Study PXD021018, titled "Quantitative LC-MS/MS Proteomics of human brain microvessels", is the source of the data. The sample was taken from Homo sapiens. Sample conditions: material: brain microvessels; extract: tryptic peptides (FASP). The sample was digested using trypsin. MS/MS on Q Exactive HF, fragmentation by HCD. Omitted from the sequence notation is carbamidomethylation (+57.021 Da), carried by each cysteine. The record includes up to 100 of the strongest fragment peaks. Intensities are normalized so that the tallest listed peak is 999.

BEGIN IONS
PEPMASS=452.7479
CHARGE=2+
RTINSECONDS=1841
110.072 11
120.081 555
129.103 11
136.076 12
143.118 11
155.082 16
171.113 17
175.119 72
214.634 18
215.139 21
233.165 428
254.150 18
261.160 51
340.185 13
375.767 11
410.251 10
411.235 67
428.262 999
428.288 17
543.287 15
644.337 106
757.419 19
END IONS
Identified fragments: {"175.12": "y1", "428.26": "y4", "214.63": "y4(2+)", "543.29": "y5", "644.34": "y6", "757.42": "y7", "261.16": "b2", "410.25": "y4-H2O", "411.24": "y4-NH3", "233.17": "a2", "155.08": "internal PG", "215.14": "internal IT", "254.15": "internal PGV", "120.08": "Imm-F"}
Proposed peptides:
* FITDPGVR: 99%
Monoisotopic mass: 903.4814 Da; Error: -0.2 ppm; Explained intensity: 96%; Cleavages seen: 5 of 7; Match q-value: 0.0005; Source protein: Heat shock 70 kDa protein 12B (HSPA12B, Q96MM6); Location: 618-625; Taxon: Homo sapiens; Order not shown by the fragments: P5-V7